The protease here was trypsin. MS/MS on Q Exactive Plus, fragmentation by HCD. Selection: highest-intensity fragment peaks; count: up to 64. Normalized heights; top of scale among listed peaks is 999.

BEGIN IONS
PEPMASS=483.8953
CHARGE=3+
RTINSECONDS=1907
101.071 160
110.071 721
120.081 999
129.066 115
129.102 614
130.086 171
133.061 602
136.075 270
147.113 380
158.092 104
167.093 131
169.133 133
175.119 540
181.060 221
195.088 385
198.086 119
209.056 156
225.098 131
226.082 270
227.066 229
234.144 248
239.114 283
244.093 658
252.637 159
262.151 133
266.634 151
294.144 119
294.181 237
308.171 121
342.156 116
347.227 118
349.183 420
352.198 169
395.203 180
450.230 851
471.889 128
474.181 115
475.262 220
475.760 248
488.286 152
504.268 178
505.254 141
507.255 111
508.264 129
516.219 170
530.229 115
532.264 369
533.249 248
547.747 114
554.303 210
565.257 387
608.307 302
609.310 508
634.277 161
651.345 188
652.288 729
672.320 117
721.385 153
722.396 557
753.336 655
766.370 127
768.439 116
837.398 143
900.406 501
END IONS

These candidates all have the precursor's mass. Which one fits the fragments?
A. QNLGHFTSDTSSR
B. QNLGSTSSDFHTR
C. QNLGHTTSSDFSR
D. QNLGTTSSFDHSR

Option A, QNLGHFTSDTSSR. Number of matched b and y ions: 9 for A, 2 for B, 4 for C and 3 for D.

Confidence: 99%
Marked peaks: 101.07 [a1+] | 110.07 [imm H] | 120.08 [imm F] | 158.09 [y1-NH3+] | 167.09 [GH-CO internal] | 175.12 [y1+] | 195.09 [GH internal] | 225.10 [b2-H2O+] | 226.08 [b2-NH3+] | 262.15 [y2+] | 266.63 [b5-H2O++] | 308.17 [LGH internal] | 342.16 [GHF internal] | 349.18 [y3+] | 395.20 [b4-H2O+] | 450.23 [y4+] | 532.26 [b5-H2O+] | 533.25 [b5-NH3+] | 547.75 [y10++] | 565.26 [y5+] | 634.28 [y6-H2O+] | 652.29 [y6+] | 753.34 [y7+] | 900.41 [y8+]